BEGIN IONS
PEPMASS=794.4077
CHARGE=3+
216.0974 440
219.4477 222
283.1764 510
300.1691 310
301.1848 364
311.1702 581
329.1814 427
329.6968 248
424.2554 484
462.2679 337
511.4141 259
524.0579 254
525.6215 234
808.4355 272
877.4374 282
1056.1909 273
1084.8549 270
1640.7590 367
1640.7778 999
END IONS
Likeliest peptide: GGTLLWIPEETHEVNKDSSLR
Posterior probability: 0.90
Molecular formula: C104H165N29O35 | Precursor mass error: -0.4 ppm | Matched intensity: 59% | From protein: DNA-directed RNA polymerase subunit beta' (rpoC2, B1XHW1) | Neutral mass: 2380.201 Da
Labelled peaks:
| m/z | ion |
|---|---|
| 1640.7778 | y14+ |
| 311.1702 | b4-H2O+ |
| 424.2554 | b5-H2O+ |
| 216.0974 | b3+ |
| 329.1814 | b4+ |
| 301.1848 | a4+ |
| 462.2679 | y4+ |
| 300.1691 | internal LW |
| 877.4374 | y15++ |

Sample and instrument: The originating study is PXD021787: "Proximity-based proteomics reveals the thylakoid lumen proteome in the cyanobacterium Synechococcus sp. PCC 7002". The study covers Synechococcus sp. and Picosynechococcus sp. PCC 7002. Experimental condition: strain: PCC 7002; material: cells; medium: A+ medium, 37 °C, continuous light; treatment: biotin-phenol 2.5 mM 30 min then H2O2 10 mM 1 min (APEX2 labelling); extract: streptavidin enrichment of biotinylated proteins, on-bead trypsin digest. Cleavage enzyme: trypsin. The instrument in this experiment was Q Exactive HF-X. Fragment peaks have been charge-reduced to 1+ wherever their charge could be determined.